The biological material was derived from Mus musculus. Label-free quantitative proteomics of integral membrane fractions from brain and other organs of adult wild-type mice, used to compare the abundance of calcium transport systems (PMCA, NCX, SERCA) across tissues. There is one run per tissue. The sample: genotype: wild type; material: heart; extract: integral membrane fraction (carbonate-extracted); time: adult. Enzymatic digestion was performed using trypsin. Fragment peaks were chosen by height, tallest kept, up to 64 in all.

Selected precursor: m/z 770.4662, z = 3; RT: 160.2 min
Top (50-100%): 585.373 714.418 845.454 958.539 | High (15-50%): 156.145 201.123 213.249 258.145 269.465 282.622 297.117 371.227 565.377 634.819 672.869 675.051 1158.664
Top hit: ISGLLVSVLVGLSILMEPILSR
Confidence: 90%
Mods: none | Molecular formula: C106H189N25O29S | Calculated monoisotopic mass: 2308.3804 Da | Error: -1.6 ppm | Explained intensity: 73% | Backbone bonds with an ion: 8 of 21 | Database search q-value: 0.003 | Protein match: Band 3 anion transport protein (Slc4a1, P04919) | Location: 779-800 | Neutral mass: 2308.377 Da | Order not fixed by the main ion series: I1-S2, L5-L12, S13-I14, P18-R22
Assignments: [(845.45, "y(7)"), (958.54, "y(8)"), (585.37, "y(5)"), (714.42, "y(6)"), (1158.66, "y(10)"), (258.15, "b(3)"), (371.23, "b(4)"), (201.12, "b(2)"), (565.38, "b(6)-H2O")]